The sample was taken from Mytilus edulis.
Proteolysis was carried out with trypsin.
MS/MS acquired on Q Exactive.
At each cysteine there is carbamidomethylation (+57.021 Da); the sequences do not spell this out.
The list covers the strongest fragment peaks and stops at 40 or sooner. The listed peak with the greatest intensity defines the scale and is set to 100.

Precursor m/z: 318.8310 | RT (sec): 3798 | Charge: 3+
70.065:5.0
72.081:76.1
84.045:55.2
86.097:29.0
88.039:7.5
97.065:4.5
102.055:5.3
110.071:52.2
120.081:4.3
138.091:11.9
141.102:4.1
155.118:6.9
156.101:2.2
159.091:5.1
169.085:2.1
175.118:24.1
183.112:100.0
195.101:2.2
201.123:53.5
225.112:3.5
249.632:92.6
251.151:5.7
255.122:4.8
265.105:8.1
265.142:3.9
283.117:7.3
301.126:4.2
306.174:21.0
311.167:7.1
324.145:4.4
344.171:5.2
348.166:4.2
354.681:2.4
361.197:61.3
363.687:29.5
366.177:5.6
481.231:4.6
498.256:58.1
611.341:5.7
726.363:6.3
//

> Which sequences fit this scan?
EVDLHWR
Chance of being right: 0.99

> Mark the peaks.
immonium V (72.08) | immonium E-H2O (84.05) | immonium L/I (86.10) | immonium D (88.04) | a1 (102.06) | immonium H (110.07) | immonium W (159.09) | y1 (175.12) | a2 (201.12) | y3²⁺ (249.63) | int LH (251.15) | y4²⁺ (306.17) | int HW (324.15) | y2-NH3 (344.17) | y5-H2O²⁺ (354.68) | y2 (361.20) | y5²⁺ (363.69) | int DLH (366.18) | y3-NH3 (481.23) | y3 (498.26) | y4 (611.34) | y5 (726.36)

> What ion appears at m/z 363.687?
mz=363.687; ion=y5²⁺; description=the last 5 residues (DLHWR), charge 2+

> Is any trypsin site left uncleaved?
None.

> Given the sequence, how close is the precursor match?
Theoretical m/z = 318.8312, thus error = -0.8 ppm.